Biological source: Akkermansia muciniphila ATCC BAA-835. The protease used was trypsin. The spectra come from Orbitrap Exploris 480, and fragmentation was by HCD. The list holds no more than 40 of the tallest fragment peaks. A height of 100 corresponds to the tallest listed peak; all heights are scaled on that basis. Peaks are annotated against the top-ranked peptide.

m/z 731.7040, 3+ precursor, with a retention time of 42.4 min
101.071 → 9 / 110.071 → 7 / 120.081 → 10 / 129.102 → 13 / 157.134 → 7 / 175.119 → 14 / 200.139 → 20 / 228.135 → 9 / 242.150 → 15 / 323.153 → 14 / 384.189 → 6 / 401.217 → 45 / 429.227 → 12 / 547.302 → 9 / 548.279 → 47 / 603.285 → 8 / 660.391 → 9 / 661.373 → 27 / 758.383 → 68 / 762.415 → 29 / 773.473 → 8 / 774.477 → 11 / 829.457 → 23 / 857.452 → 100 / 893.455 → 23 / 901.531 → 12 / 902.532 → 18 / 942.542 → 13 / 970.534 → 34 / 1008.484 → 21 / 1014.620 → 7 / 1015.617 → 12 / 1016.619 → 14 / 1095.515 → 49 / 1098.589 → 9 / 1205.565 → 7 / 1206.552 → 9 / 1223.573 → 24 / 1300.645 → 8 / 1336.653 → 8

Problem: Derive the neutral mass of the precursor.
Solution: Computed: 2192.090 Da. Method: (m/z − 1.00728) × 3.

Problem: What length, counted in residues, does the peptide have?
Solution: Number of residues: 18.

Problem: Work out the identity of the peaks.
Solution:
y1 +R	175.119
y3 +PE	401.217
y4 +F	548.279
y5 +L	661.373
y6 +T	762.415
y7 +M	893.455
y8 +D	1008.484
y9 +S	1095.515
y10 +Q	1223.573
y11 +I	1336.653
b5^2+	323.153
b6 +L	758.383
b7 +V	857.452
b7^2+	429.227
b8 +I	970.534
b9 +Q	1098.589
b11 +SD	1300.645
y3-NH3	384.189
y10-H2O	1205.565
y10-NH3	1206.552
y10-H2O^2+	603.285
a7	829.457
a8	942.542
int. IQ	242.150
imm. Q	101.071
imm. F	120.081

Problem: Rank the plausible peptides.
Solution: RDEFPLVIQSDMTLFPER
Confidence in the match: confident
Also possible: -

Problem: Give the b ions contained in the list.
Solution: b5, b6, b7, b8, b9 and b11.

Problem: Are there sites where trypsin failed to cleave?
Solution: After R1; 1 in total.